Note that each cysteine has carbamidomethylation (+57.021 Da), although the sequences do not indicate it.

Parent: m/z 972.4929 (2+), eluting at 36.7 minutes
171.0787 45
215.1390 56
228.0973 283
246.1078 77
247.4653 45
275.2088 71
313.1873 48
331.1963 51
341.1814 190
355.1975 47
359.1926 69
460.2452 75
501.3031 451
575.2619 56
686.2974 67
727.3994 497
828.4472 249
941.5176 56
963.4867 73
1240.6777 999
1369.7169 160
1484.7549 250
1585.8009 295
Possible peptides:
1. GSTLTDEPTTLTPEPEKK - 99%
Precursor error: -1.2 ppm
Matched intensity: 97%
Bond coverage: 10 of 17
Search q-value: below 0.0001
Protein match: Glutathione hydrolase proenzyme (ggt, Q1DCI3)
Residues: 389-406
Organism: Myxococcus xanthus
Order taken from the database: G1-T3, P8-T10, P13-E14, P15-E16
Assigned peaks: 215.14 int(TL), 228.10 b3-H2O, 246.11 b3, 275.21 y2, 331.20 a4, 341.18 b4-H2O, 355.20 int(PEK), 359.19 b4, 460.25 b5, 501.30 y4, 575.26 b6, 686.30 b7-H2O, 727.40 y6, 828.45 y7, 941.52 y8, 963.49 parent-H2O++, 1240.68 y11, 1369.72 y12, 1484.75 y13, 1585.80 y14

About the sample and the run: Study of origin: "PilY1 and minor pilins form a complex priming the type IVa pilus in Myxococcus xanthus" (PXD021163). Biological source: Myxococcus xanthus DK 1622. Sample details: strain: DK1622 derivative. Enzyme used for proteolysis: trypsin. The measurements were made on Q Exactive.